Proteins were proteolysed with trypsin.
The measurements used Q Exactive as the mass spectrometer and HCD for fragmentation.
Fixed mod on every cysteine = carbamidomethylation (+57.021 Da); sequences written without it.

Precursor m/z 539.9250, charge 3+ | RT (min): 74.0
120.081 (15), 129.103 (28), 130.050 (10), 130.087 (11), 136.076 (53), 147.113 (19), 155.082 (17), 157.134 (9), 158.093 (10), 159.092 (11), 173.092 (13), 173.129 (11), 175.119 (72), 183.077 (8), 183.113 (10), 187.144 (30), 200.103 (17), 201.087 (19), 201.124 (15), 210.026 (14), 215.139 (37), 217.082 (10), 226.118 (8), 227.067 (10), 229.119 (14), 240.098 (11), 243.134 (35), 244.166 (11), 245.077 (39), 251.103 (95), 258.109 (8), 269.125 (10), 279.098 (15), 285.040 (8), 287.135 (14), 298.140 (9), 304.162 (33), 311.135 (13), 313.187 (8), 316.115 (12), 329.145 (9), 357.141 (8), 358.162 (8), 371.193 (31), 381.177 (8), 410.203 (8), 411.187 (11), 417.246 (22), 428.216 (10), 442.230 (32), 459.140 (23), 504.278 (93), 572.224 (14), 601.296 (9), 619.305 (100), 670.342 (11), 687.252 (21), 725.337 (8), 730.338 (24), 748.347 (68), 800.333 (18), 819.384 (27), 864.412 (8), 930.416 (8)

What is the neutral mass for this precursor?
In daltons, 1616.753, from (m/z − 1.00728) × 3.

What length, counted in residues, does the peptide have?
14 amino acid residues.

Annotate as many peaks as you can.
y1 175.119 | y2 304.162 | y3 417.246 | y4 504.278 | y5 619.305 | y6 748.347 | y7 819.384 | b2 243.134 | b3 371.193 | b4 442.230 | b6 670.342 | y1-NH3 158.093 | y2-NH3 287.135 | y5-H2O 601.296 | y6-H2O 730.338 | y8-H2O 930.416 | a2 215.139 | internal-EA-CO 173.092 | internal-SL-CO 173.129 | internal-EA-H2O 183.077 | internal-SL-H2O 183.113 | internal-QA 200.103 | internal-EA 201.087 | internal-SL 201.124 | internal-DE-CO 217.082 | internal-DE-H2O 227.067 | internal-LD 229.119 | internal-EQ-H2O 240.098 | internal-DE 245.077 | internal-EQ 258.109 | internal-EQA-H2O 311.135 | internal-QAL 313.187 | internal-DEA 316.115 | internal-EQA 329.145 | internal-LDE 358.162 | internal-QALD 428.216

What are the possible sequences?
LEQALDEAEDSLER (0.99)

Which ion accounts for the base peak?
The peak at m/z 619.305 is assigned to y5, which represents the last 5 residues (DSLER), charge 1+.